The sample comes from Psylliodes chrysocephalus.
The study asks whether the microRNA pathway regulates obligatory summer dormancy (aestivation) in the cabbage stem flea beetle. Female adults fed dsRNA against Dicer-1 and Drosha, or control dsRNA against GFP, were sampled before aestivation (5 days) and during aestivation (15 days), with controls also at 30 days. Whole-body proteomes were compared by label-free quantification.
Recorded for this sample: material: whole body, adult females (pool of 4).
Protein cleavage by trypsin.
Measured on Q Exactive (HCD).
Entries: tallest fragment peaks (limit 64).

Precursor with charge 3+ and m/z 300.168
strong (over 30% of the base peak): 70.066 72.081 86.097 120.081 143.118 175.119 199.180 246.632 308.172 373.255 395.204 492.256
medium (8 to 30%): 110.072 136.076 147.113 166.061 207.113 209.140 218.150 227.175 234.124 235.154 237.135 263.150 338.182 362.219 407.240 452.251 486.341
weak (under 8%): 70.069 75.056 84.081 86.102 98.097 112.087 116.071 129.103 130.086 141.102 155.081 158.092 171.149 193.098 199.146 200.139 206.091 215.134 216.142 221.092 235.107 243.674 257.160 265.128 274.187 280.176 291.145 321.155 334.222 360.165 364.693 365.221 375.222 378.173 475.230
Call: [Carbamidomethyl]-IHVPGYR (80%)
Assignments:
70.066,Imm-P
72.081,Imm-V
86.097,Imm-L/I
110.072,Imm-H
112.087,Imm-R-NH3
136.076,Imm-Y
143.118,a1
155.081,internal PG
158.092,y1-NH3
175.119,y1
193.098,internal GY-CO
209.140,internal HV-CO
221.092,internal GY
237.135,internal HV
246.632,y4^2+
280.176,a2
308.172,b2
321.155,y2-NH3
338.182,y2
364.693,y6^2+
378.173,y3-NH3
395.204,y3
407.240,b3
475.230,y4-NH3
492.256,y4